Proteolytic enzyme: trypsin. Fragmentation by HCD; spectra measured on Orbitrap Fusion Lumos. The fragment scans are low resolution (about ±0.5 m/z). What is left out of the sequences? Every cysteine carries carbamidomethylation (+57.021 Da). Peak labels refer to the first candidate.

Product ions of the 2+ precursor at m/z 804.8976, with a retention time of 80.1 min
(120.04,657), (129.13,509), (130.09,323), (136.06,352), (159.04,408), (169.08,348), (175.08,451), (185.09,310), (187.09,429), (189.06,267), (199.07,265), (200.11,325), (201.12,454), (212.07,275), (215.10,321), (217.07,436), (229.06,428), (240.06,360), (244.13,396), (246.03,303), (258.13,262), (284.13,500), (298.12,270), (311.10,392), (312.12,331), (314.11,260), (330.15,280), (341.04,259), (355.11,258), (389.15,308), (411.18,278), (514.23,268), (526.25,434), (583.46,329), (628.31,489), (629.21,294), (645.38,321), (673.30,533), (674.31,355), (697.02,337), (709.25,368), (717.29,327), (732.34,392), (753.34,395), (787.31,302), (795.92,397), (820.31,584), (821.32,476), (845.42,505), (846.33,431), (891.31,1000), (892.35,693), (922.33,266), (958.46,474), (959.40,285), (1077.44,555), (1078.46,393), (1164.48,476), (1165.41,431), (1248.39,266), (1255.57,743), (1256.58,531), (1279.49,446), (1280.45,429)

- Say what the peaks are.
  175.08 y1+, 389.15 y3+, 526.25 y4+, 673.30 y5+, 820.31 y6+, 411.18 y6++, 891.31 y7+, 1077.44 y8+, 1164.48 y9+, 1279.49 y10+, 697.02 y11++, 217.07 b2+, 330.15 b3+, 199.07 b2-H2O+, 514.23 b5-H2O+, 189.06 a2+, 795.92 p-H2O++, 120.04 immonium F, 159.04 immonium W, 892.35 y7+ 13C, 1078.46 y8+ 13C, 1165.41 y9+ 13C, 1280.45 y10+ 13C

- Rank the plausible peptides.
  DTIDSWAFFHTLR
Chance of being right: 99%

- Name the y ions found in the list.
  y1, y3, y4, y5, y6, y7, y8, y9, y10 and y11.

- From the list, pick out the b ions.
  b2 and b3.

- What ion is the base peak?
  At m/z 891.31 the ion is y7+, which denotes the last 7 residues (AFFHTLR), charge 1+.